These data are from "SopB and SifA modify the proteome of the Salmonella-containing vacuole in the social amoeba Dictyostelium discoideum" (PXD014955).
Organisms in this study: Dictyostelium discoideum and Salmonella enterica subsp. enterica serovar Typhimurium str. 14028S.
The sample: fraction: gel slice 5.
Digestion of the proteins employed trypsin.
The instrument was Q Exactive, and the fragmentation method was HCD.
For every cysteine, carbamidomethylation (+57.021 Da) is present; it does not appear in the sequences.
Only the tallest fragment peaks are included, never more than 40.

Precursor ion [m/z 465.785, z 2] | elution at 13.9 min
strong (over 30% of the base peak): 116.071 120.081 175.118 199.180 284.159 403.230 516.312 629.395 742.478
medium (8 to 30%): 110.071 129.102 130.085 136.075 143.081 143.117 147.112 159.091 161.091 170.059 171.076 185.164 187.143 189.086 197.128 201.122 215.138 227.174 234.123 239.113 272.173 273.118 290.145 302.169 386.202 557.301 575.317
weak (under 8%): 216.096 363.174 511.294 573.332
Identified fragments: {"175.118": "y1 +R", "290.145": "y2 +D", "403.230": "y3 +L", "516.312": "y4 +I", "629.395": "y5 +L", "742.478": "y6 +L", "189.086": "b2 +ST", "302.169": "b3 +L", "273.118": "y2-17", "386.202": "y3-17", "171.076": "b2-18", "284.159": "b3-18", "161.091": "a2", "187.143": "internal TL-28", "197.128": "internal TL-18", "199.180": "internal LL-28", "215.138": "internal TL", "227.174": "internal LL"}
Call: STLLILDR 99%
Modifications: none; Monoisotopic mass: 929.5546 Da; Matched intensity: 63%; Bonds covered: 6 of 7; Protein match: Protein transport protein sec1 (sec1, Q54QC8); Location: 226-233; Organism: Dictyostelium discoideum; Residues whose order the peaks leave open: S1-T2